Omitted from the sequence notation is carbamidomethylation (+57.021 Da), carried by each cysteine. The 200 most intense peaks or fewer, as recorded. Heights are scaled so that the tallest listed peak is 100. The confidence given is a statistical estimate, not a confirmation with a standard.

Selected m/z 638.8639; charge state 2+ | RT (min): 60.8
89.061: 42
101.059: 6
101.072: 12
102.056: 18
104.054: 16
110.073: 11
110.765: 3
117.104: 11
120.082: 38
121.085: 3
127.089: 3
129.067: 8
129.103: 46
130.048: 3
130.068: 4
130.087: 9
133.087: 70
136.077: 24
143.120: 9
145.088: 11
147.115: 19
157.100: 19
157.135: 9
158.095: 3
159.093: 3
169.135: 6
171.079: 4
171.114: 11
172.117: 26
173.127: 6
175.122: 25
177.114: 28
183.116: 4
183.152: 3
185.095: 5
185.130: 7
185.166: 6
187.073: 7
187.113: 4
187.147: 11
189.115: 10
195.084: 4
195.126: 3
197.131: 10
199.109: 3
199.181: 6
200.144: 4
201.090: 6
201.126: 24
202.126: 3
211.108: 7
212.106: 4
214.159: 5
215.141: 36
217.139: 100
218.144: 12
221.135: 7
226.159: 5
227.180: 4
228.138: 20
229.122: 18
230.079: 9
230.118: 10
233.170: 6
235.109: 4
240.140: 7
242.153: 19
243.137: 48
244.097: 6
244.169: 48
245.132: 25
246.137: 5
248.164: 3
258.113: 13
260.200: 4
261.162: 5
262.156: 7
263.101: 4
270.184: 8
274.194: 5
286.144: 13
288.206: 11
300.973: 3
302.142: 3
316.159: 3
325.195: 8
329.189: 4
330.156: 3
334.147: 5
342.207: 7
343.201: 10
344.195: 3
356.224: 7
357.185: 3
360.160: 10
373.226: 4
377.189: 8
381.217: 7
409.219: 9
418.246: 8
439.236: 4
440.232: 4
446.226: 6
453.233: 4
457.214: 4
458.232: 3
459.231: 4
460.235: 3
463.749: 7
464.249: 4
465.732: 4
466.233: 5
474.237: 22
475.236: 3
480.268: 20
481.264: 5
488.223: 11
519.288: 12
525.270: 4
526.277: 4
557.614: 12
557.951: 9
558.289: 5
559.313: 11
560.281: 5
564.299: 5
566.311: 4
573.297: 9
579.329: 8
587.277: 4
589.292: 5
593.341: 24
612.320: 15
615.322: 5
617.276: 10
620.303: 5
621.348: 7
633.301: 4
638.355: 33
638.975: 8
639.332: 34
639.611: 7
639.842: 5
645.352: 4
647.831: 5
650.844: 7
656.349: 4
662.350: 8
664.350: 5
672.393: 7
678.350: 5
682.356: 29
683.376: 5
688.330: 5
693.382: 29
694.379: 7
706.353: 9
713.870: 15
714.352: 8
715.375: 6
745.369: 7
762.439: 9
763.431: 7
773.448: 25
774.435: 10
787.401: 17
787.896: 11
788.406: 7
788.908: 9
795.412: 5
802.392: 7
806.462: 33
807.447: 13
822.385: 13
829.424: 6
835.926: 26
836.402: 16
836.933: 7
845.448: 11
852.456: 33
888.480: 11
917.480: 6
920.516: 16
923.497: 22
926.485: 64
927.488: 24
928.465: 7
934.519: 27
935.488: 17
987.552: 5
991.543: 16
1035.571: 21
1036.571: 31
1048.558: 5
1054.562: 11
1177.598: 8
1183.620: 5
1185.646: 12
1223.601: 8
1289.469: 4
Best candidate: GALTQLNVAFSR
Certainty: 90%
Mods: none
Formula: C56H93N17O17
Calculated mass: 1275.6935 Da
Share of listed intensity explained: 14%
Bond coverage: 10 of 11
Precursor neutral mass: 1275.713 Da
Peptide ends: one end was not made by the enzyme
Order not shown by the fragments: G1-A2
Fragment ions: 120.082 -> immonium F, 806.462 -> y7, 693.382 -> y6, 934.519 -> y8, 175.122 -> y1, 245.132 -> y2-NH3, 1035.571 -> y9, 480.268 -> y4, 242.153 -> b3, 101.072 -> a2, 343.201 -> b4, 409.219 -> y3, 579.329 -> y5, 325.195 -> b4-H2O, 129.067 -> b2, 694.379 -> y6 iso1, 262.156 -> y2, 917.480 -> y8-NH3, 214.159 -> a3, 246.137 -> y2-NH3 iso1, 566.311 -> y10-NH3^2, 158.095 -> y1-NH3, 121.085 -> immonium F iso1

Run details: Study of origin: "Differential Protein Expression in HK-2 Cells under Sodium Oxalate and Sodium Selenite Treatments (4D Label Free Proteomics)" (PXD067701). Organism of origin: Homo sapiens. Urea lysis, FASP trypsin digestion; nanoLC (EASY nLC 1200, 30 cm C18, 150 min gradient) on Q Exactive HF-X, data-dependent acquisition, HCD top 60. Recorded for this sample: strain: HK-2; material: cells. Protease for the digest: trypsin. Peptide fragmentation: HCD.